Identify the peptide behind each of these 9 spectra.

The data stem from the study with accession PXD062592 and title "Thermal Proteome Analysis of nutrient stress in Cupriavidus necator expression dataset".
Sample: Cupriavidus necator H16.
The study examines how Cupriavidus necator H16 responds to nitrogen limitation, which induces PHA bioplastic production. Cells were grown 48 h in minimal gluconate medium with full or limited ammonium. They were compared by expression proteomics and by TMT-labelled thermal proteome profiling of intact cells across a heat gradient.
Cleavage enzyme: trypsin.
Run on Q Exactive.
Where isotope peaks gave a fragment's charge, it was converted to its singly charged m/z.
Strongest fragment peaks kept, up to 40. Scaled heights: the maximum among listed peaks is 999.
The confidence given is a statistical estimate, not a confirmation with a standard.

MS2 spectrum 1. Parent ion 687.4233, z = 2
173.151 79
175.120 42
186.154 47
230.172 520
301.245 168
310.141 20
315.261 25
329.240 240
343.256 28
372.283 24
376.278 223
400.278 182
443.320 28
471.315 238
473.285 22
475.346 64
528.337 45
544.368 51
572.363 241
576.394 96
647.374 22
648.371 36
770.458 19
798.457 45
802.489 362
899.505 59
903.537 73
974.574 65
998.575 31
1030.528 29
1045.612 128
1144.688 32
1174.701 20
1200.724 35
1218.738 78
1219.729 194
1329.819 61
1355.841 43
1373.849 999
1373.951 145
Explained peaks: 376.278: y(1) | 475.346: y(2) | 576.394: y(3) | 802.489: y(5) | 903.537: y(6) | 974.574: y(7) | 1045.612: y(8) | 329.240: b(1) | 400.278: b(2) | 471.315: b(3) | 572.363: b(4) | 798.457: b(6) | 899.505: b(7) | 998.575: b(8) | 301.245: a(1) | 372.283: a(2) | 443.320: a(3) | 544.368: a(4) | 770.458: a(6) | 1373.849: p | 230.172: cleaved tag
Proposed sequence: (tmt)-VAATPETVK(tmt) (99%)
Molecular formula: C56[13C]8H110N12[15N]2O18; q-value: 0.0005; Observed mass: 1372.832 Da

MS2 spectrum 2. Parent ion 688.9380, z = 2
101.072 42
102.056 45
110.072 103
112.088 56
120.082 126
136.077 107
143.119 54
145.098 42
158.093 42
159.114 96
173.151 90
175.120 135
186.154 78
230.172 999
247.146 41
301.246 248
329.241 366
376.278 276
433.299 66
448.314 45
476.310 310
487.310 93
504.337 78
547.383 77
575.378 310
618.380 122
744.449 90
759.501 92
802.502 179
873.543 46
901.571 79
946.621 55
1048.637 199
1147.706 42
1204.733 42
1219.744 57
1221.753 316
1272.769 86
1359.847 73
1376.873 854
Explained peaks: 376.278: y(1) | 504.337: y(2) | 618.380: y(3) | 802.502: y(5) | 901.571: y(6) | 1048.637: y(7) | 329.241: b(1) | 476.310: b(2) | 575.378: b(3) | 759.501: b(5) | 873.543: b(6) | 487.310: y(2)-NH3 | 301.246: a(1) | 448.314: a(2) | 547.383: a(3) | 1376.873: p | 247.146: internal FV | 101.072: Q immonium | 120.082: F immonium | 230.172: cleaved tag
Proposed sequence: (tmt)-VFVIANQK(tmt) (99%)
Molecular formula: C59[13C]8H111N13[15N]2O15; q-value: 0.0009; Protein: ATPase involved in chromosome partitioning (parA2, Q0K5L8); Species: Cupriavidus necator; Observed mass: 1375.861 Da

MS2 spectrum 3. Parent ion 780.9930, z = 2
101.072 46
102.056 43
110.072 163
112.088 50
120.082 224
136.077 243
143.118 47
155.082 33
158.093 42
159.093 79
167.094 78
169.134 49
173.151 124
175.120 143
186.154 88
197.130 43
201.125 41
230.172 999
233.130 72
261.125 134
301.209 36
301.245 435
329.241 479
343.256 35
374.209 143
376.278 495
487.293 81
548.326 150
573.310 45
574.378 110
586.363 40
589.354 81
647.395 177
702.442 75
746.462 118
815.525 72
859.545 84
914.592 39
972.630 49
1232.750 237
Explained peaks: 376.278: y(1) | 548.326: y(3) | 647.395: y(4) | 746.462: y(5) | 859.545: y(6) | 972.630: y(7) | 1232.750: y(9) | 329.241: b(1) | 589.354: b(3) | 702.442: b(4) | 815.525: b(5) | 914.592: b(6) | 301.245: a(1) | 233.130: internal PY-CO | 261.125: internal PY | 374.209: internal PYL | 487.293: internal PYLL | 586.363: internal PYLLV | 136.077: Y immonium | 230.172: cleaved tag
Proposed sequence: (tmt)-VPYLLVVGDK(tmt) (99%)
Molecular formula: C69[13C]8H127N13[15N]2O18; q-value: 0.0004; Protein: Threonine--tRNA ligase (thrS, Q0KBZ3); Species: Cupriavidus necator; Observed mass: 1559.971 Da

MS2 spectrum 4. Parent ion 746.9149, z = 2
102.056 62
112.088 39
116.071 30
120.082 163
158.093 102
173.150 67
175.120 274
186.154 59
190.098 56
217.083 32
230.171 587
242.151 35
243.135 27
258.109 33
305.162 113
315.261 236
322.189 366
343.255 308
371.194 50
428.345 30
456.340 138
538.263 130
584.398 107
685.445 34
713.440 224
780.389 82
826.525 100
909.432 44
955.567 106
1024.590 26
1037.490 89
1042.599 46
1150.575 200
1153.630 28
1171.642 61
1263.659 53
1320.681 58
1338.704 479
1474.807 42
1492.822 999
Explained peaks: 175.120: y(1) | 322.189: y(2) | 538.263: y(4) | 780.389: y(6) | 909.432: y(7) | 1037.490: y(8) | 1150.575: y(9) | 343.255: b(1) | 456.340: b(2) | 584.398: b(3) | 713.440: b(4) | 826.525: b(5) | 955.567: b(6) | 1042.599: b(7) | 1171.642: b(8) | 158.093: y(1)-NH3 | 305.162: y(2)-NH3 | 1024.590: b(7)-H2O | 1153.630: b(8)-H2O | 315.261: a(1) | 428.345: a(2) | 685.445: a(4) | 1492.822: p | 217.083: internal ES | 242.151: internal IQ | 243.135: internal EL | 258.109: internal QE | 371.194: internal IQE | 102.056: E immonium | 112.088: R-NH3 immonium | 120.082: F immonium | 230.171: cleaved tag
Proposed sequence: (tmt)-IIQELESEFR (99%)
Molecular formula: C64[13C]4H110N15[15N]O21; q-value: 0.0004; Protein: Pyruvate dehydrogenase E1 component (pdhA, Q59097); Species: Cupriavidus necator; Observed mass: 1491.815 Da

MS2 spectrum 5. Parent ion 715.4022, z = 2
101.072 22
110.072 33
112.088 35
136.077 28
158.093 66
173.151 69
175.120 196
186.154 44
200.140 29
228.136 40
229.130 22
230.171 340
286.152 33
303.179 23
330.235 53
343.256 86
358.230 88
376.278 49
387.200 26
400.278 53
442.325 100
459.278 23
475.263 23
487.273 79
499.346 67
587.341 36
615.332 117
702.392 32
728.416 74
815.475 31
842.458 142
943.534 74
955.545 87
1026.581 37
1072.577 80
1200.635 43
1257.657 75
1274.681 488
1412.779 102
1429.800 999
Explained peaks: 175.120: y(1) | 303.179: y(3) | 475.263: y(5) | 702.392: y(7) | 815.475: y(8) | 943.534: y(9) | 1072.577: y(10) | 358.230: b(1) | 487.273: b(2) | 615.332: b(3) | 728.416: b(4) | 842.458: b(5) | 955.545: b(6) | 1026.581: b(7) | 158.093: y(1)-NH3 | 229.130: y(2)-NH3 | 286.152: y(3)-NH3 | 387.200: y(4)-NH3 | 330.235: a(1) | 459.278: a(2) | 587.341: a(3) | 1429.800: p | 101.072: Q immonium | 112.088: R-NH3 immonium | 230.171: cleaved tag
Proposed sequence: (tmt)-QEQINLATGAR (99%)
Molecular formula: C57[13C]4H105N18[15N]O20; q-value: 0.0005; Protein: Membrane protease subunits, stomatin/prohibitin homologs (H16_A2036, Q0KA35); Species: Cupriavidus necator; Observed mass: 1428.790 Da

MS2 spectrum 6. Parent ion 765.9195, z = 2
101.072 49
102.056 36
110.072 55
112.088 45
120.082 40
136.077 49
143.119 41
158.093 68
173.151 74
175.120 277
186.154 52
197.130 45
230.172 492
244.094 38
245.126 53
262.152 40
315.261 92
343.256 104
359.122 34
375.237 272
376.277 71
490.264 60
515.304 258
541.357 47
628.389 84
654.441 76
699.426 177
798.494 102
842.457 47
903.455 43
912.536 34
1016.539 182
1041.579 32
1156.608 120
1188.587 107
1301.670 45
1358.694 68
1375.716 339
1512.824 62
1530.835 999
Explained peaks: 175.120: y(1) | 262.152: y(2) | 375.237: y(3) | 490.264: y(4) | 903.455: y(8) | 1016.539: y(9) | 1188.587: y(11) | 343.256: b(1) | 515.304: b(3) | 628.389: b(4) | 699.426: b(5) | 798.494: b(6) | 912.536: b(7) | 1041.579: b(8) | 1156.608: b(9) | 158.093: y(1)-NH3 | 245.126: y(2)-NH3 | 315.261: a(1) | 1530.835: p | 244.094: internal NE | 359.122: internal NED | 102.056: E immonium | 112.088: R-NH3 immonium | 230.172: cleaved tag
Proposed sequence: (tmt)-LGDLAVNEDLSR (99%)
Molecular formula: C62[13C]4H112N17[15N]O23; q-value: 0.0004; Protein: ATP-dependent protease ATPase subunit HslU (hslU, Q0KF69); Species: Cupriavidus necator; Observed mass: 1529.824 Da

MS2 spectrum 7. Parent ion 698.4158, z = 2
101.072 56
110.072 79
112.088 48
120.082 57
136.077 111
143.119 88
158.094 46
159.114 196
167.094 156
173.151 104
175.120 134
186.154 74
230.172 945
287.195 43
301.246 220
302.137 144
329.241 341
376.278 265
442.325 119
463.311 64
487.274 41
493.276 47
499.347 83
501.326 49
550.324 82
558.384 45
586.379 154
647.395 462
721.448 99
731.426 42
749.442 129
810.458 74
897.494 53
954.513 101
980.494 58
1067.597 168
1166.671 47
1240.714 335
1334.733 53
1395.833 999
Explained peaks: 376.278: y(1) | 463.311: y(2) | 647.395: y(4) | 810.458: y(5) | 897.494: y(6) | 954.513: y(7) | 1067.597: y(8) | 329.241: b(1) | 442.325: b(2) | 499.347: b(3) | 586.379: b(4) | 749.442: b(5) | 731.426: b(5)-H2O | 301.246: a(1) | 558.384: a(4) | 721.448: a(5) | 1395.833: p | 136.077: Y immonium | 230.172: cleaved tag
Proposed sequence: (tmt)-VLGSYPSSK(tmt) (99%)
Molecular formula: C58[13C]8H108N12[15N]2O18; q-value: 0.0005; Protein: Bifunctional chorismate mutase/prephenate dehydratase (pheA, Q0KDI2); Species: Cupriavidus necator; Observed mass: 1394.817 Da

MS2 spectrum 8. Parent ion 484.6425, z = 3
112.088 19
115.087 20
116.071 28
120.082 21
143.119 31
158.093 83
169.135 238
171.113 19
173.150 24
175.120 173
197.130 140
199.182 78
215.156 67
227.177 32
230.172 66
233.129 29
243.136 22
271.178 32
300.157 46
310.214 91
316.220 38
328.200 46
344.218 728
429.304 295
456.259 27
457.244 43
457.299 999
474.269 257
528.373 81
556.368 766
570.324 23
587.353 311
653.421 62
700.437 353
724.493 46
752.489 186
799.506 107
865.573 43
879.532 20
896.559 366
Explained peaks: 175.120: y(1) | 474.269: y(4) | 587.353: y(5) | 700.437: y(6) | 799.506: y(7) | 896.559: y(8) | 344.218: b(1) | 457.299: b(2) | 556.368: b(3) | 653.421: b(4) | 752.489: b(5) | 865.573: b(6) | 158.093: y(1)-NH3 | 271.178: y(2)-NH3 | 328.200: y(3)-NH3 | 456.259: y(4)-H2O | 457.244: y(4)-NH3 | 570.324: y(5)-NH3 | 879.532: y(8)-NH3 | 316.220: a(1) | 429.304: a(2) | 528.373: a(3) | 724.493: a(5) | 143.119: internal GL-CO | 169.135: internal VP-CO | 171.113: internal GL | 197.130: internal VP | 199.182: internal LI-CO | 227.177: internal LI | 243.136: internal IE | 300.157: internal IEG | 310.214: internal IVP | 112.088: R-NH3 immonium | 230.172: cleaved tag
Proposed sequence: (tmt)-NIVPVLIEGLR (99%)
Molecular formula: C64[13C]4H119N16[15N]O17; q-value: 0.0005; Protein: Glutamine--fructose-6-phosphate aminotransferase [isomerizing] (glmS, Q0KF06); Species: Cupriavidus necator; Observed mass: 1450.906 Da

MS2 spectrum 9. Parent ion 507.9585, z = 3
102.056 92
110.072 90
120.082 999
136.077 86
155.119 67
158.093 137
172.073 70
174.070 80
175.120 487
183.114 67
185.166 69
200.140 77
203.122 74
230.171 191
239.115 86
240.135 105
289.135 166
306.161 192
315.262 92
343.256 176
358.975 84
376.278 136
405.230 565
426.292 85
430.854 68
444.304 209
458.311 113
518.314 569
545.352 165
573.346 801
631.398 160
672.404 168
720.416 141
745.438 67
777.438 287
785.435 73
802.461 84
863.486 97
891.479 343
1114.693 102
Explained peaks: 175.120: y(1) | 306.161: y(2) | 405.230: y(3) | 518.314: y(4) | 631.398: y(5) | 745.438: y(6) | 802.461: y(7) | 343.256: b(1) | 444.304: b(2) | 573.346: b(3) | 720.416: b(4) | 777.438: b(5) | 891.479: b(6) | 158.093: y(1)-NH3 | 289.135: y(2)-NH3 | 785.435: y(7)-NH3 | 426.292: b(2)-H2O | 315.262: a(1) | 545.352: a(3) | 863.486: a(6) | 172.073: internal GN | 102.056: E immonium | 120.082: F immonium | 230.171: cleaved tag
Proposed sequence: (tmt)-LTEFGNLLVMR (99%)
Molecular formula: C66[13C]4H117N16[15N]O18S; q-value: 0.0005; Protein: Histidinol-phosphate aminotransferase (hisC, Q0K688); Species: Cupriavidus necator; Observed mass: 1520.854 Da